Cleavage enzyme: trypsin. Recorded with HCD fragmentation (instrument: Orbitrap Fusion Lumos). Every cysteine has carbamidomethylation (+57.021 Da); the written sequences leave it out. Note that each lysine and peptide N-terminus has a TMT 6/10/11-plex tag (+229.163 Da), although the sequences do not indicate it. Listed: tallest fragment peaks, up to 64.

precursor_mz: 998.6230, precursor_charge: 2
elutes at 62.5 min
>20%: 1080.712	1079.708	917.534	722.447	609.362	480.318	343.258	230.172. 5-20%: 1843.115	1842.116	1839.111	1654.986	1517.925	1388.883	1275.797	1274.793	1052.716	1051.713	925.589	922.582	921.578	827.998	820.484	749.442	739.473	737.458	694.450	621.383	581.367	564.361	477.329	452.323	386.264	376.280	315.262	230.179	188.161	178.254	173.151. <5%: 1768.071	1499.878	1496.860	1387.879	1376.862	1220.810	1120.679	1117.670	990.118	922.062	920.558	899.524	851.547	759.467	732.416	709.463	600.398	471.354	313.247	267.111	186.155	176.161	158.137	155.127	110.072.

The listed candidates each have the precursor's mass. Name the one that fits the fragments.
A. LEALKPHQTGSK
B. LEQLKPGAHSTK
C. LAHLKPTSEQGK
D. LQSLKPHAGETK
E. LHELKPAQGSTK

The answer is E.

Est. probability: 0.99
Fragment annotation:
376.280  y1+
477.329  y2+
564.361  y3+
621.383  y4+
749.442  y5+
820.484  y6+
917.534  y7+
1274.793  y8+
1387.879  y9+
694.450  y9++
343.258  b1+
480.318  b2+
609.362  b3+
722.447  b4+
1079.708  b5+
732.416  y5-NH3+
899.524  y7-H2O+
315.262  a1+
452.323  a2+
581.367  a3+
1051.713  a5+
267.111  HE internal
471.354  LK internal
600.398  ELK internal
737.458  HELK internal
110.072  imm H
230.172  tag ion
1052.716  a5+ iso1
1080.712  b5+ iso1
1275.797  y8+ iso1